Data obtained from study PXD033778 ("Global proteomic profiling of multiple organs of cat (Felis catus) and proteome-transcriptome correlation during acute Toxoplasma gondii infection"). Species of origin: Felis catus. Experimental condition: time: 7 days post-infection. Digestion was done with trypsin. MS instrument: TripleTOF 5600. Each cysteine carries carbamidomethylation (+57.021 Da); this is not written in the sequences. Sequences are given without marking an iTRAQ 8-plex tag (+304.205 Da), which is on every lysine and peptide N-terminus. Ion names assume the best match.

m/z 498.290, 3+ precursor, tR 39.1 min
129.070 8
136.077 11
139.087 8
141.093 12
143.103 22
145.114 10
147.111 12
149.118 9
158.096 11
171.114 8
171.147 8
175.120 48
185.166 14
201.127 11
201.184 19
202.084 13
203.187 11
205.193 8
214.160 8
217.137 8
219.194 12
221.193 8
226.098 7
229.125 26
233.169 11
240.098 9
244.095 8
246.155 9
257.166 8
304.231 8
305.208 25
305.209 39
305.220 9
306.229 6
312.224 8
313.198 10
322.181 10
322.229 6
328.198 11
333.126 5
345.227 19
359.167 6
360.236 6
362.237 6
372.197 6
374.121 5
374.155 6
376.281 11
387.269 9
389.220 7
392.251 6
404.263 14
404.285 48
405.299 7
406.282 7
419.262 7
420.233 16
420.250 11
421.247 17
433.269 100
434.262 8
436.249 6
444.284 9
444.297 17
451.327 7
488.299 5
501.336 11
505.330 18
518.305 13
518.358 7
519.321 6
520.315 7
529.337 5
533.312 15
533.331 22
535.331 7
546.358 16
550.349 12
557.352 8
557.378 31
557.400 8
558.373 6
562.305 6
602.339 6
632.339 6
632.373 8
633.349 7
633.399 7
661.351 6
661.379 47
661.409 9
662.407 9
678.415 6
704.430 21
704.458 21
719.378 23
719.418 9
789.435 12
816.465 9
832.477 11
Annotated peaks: y1 +R = 175.12; y2 +A = 246.16; y3 +V = 345.23; y4 +V = 444.30; y5 +L = 557.38; y6 +F = 704.46; b1 +Q = 433.27; b2 +I = 546.36; b3 +D = 661.38; b4 +Q = 789.44; y1-NH3 = 158.10; y2-NH3 = 229.13; y3-NH3 = 328.20; b2-NH3 = 529.34; a2 = 518.36; a3 = 633.40; internal-QFL = 389.22
Putative peptide: QIDQFLVVAR (very strong)
Modified residues: only the fixed ones; Calculated mass: 1491.8716 Da; Matched intensity: 31%; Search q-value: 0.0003; Measured neutral mass: 1491.848 Da; Stretches of unproven order: none